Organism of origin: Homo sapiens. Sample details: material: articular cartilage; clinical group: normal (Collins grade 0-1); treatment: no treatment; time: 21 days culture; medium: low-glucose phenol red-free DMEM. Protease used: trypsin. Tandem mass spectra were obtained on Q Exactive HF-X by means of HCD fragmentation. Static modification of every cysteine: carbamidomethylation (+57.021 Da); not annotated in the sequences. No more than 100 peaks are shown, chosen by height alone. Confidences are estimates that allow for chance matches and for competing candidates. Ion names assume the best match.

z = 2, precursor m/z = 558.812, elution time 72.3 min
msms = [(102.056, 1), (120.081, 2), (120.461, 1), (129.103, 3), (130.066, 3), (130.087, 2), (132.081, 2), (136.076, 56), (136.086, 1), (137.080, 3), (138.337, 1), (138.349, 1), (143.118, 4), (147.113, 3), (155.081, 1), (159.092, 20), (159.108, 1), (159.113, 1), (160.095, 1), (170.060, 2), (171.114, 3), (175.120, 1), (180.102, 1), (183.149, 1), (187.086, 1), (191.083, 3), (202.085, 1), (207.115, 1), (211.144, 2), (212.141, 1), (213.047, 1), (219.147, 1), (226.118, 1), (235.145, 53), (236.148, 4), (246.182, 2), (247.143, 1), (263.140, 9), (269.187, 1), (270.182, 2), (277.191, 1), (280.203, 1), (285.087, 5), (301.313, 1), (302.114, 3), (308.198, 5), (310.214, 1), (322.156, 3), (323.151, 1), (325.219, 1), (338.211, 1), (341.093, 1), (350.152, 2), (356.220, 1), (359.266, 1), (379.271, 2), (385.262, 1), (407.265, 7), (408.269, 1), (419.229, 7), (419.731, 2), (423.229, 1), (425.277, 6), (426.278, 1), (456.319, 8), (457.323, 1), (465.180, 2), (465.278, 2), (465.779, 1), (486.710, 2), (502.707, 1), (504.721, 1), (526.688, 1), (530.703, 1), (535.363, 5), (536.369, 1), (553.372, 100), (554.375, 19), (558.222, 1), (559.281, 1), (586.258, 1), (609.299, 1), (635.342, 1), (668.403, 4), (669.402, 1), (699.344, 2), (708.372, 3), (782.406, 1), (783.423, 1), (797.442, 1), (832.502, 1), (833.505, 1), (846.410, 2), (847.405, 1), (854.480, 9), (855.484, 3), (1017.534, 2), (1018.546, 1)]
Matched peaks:
* 147.11 = y1
* 246.18 = y2
* 359.27 = y3
* 456.32 = y4
* 553.37 = y5
* 277.19 = y5^2
* 668.40 = y6
* 854.48 = y7
* 263.14 = b2
* 129.10 = y1-18
* 130.09 = y1-17
* 419.23 = y7-17^2
* 235.15 = a2
* 183.15 = int. PL-28
* 211.14 = int. PL
* 302.11 = int. WD
* 308.20 = int. PPL
* 310.21 = int. PLV
* 322.16 = int. YW-28
* 350.15 = int. YW
* 407.27 = int. PPLV
* 465.18 = int. YWD
* 136.08 = Y immonium
* 159.09 = W immonium
* 137.08 = Y immonium iso1
* 160.10 = W immonium iso1
* 236.15 = a2 iso1
* 408.27 = int. PPLV iso1
* 419.73 = y7-17^2 iso1
* 457.32 = y4 iso1
* 554.38 = y5 iso1
* 669.40 = y6 iso1
* 855.48 = y7 iso1
Sequences that fit:
* VYWDPPLVK, 0.99
Mods: none | Molecular formula: C56H81N11O13 | Backbone bonds with an ion: 7 of 8 | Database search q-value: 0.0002 | Order not shown by the fragments: V1-Y2